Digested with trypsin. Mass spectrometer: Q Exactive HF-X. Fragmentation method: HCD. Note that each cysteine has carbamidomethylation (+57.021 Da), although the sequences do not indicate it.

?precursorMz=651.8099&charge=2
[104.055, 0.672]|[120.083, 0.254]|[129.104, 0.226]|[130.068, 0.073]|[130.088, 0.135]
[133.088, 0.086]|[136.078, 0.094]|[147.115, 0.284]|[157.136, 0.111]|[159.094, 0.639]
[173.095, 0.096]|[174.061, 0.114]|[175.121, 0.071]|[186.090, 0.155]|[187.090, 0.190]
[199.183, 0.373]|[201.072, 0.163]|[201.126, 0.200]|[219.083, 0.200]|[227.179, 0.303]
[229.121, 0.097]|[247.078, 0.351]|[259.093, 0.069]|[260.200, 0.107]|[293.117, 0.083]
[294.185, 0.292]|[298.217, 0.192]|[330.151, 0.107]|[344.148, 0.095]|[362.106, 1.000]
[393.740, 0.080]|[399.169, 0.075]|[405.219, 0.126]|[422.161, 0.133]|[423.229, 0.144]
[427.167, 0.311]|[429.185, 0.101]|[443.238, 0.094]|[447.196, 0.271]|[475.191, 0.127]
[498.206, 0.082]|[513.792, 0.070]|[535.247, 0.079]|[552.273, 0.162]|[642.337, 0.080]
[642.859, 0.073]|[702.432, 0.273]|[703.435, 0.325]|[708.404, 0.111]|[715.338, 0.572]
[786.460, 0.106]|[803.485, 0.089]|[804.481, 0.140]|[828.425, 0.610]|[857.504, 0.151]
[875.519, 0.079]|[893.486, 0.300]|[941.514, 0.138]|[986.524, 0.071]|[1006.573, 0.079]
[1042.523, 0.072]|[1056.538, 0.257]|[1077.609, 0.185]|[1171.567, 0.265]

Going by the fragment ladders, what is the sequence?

The precursor appears at m/z 651.8099 with charge 2+; its neutral mass is 1301.605 Da.

y ladder, read from the C-terminal end, beginning with water plus a proton (19.018):
y1 147.115: +128.097 = K
y2 294.185: +147.070 = F
y3 423.229: +129.044 = E
y4 552.273: +129.044 = E
y5 715.338: +163.065 = Y
y6 828.425: +113.087 = L/I
y7 941.514: +113.089 = L/I
y8 1056.538: +115.024 = D
y9 1171.567: +115.029 = D
Delta mass, final y ion to intact peptide (MH+): 131.05 = M

From a start of one proton (1.007), the b ions read from the N-terminal end:
b2 247.078: +246.071 = a gap that may be D + M (this step gives no order)
b3 362.106: +115.028 = D
b4 475.191: +113.085 = L/I

The matching peptide is MDDIIYEEFK; 1301.585 Da is its calculated mass. Note that the steps do not separate L from I.

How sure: 99%
Annotation:
y1	147.12
y2	294.19
y3	423.23
y4	552.27
y5	715.34
y6	828.43
y7	941.51
y8	1056.54
y9	1171.57
b2	247.08
b3	362.11
b4	475.19
y1-H2O	129.10
y1-NH3	130.09
y3-H2O	405.22
y4-NH3	535.25
a2	219.08
a4	447.20
internal II-CO	199.18
internal DI-CO	201.13
internal II	227.18
internal DI	229.12
internal EE	259.09
internal YE	293.12
internal DDI	344.15
internal YEE	422.16
imm M	104.06
imm F	120.08
imm Y	136.08